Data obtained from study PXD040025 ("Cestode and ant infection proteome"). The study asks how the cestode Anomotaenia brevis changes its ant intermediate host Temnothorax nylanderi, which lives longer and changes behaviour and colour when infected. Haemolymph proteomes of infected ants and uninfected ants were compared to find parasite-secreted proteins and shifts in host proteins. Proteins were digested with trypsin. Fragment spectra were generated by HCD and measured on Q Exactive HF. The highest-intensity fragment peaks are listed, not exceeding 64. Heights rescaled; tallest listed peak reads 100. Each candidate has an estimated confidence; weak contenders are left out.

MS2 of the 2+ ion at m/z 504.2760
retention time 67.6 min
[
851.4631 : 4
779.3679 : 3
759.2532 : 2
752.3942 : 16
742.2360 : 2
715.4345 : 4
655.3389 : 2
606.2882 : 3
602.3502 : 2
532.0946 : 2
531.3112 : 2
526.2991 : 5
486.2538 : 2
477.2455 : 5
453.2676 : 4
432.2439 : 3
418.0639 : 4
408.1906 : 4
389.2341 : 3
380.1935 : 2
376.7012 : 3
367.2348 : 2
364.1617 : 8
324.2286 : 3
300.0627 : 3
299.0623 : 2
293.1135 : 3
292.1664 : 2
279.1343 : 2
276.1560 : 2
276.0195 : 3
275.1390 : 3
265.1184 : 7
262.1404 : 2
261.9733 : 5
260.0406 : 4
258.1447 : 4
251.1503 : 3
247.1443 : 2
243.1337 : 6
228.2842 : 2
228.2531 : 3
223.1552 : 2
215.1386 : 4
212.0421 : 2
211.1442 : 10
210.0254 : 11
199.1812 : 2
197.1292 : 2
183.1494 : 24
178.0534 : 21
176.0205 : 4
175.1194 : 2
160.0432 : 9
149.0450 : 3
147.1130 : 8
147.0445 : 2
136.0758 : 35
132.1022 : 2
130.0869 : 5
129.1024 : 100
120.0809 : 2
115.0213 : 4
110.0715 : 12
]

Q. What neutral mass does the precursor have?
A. 1006.537 Da, calculated as (m/z − 1.00728) × 2.

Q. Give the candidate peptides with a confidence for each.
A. YELAVGLDK
Estimated confidence: 0.99

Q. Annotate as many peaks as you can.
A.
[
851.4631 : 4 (?)
779.3679 : 3 (?)
759.2532 : 2 (?)
752.3942 : 16 (?)
742.2360 : 2 (?)
715.4345 : 4 (y7)
655.3389 : 2 (?)
606.2882 : 3 (?)
602.3502 : 2 (y6)
532.0946 : 2 (?)
531.3112 : 2 (y5)
526.2991 : 5 (?)
486.2538 : 2 (?)
477.2455 : 5 (?)
453.2676 : 4 (?)
432.2439 : 3 (y4)
418.0639 : 4 (?)
408.1906 : 4 (?)
389.2341 : 3 (?)
380.1935 : 2 (?)
376.7012 : 3 (?)
367.2348 : 2 (?)
364.1617 : 8 (?)
324.2286 : 3 (?)
300.0627 : 3 (?)
299.0623 : 2 (?)
293.1135 : 3 (b2)
292.1664 : 2 (?)
279.1343 : 2 (?)
276.1560 : 2 (?)
276.0195 : 3 (?)
275.1390 : 3 (?)
265.1184 : 7 (a2)
262.1404 : 2 (y2)
261.9733 : 5 (?)
260.0406 : 4 (?)
258.1447 : 4 (?)
251.1503 : 3 (?)
247.1443 : 2 (?)
243.1337 : 6 (?)
228.2842 : 2 (?)
228.2531 : 3 (?)
223.1552 : 2 (?)
215.1386 : 4 (?)
212.0421 : 2 (?)
211.1442 : 10 (?)
210.0254 : 11 (?)
199.1812 : 2 (?)
197.1292 : 2 (?)
183.1494 : 24 (?)
178.0534 : 21 (?)
176.0205 : 4 (?)
175.1194 : 2 (?)
160.0432 : 9 (?)
149.0450 : 3 (?)
147.1130 : 8 (y1)
147.0445 : 2 (?)
136.0758 : 35 (Y immonium)
132.1022 : 2 (?)
130.0869 : 5 (y1-NH3)
129.1024 : 100 (y1-H2O)
120.0809 : 2 (?)
115.0213 : 4 (?)
110.0715 : 12 (?)
]

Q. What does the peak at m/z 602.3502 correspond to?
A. The peak at m/z 602.3502 belongs to y6, i.e. the last 6 residues (AVGLDK), charge 1+.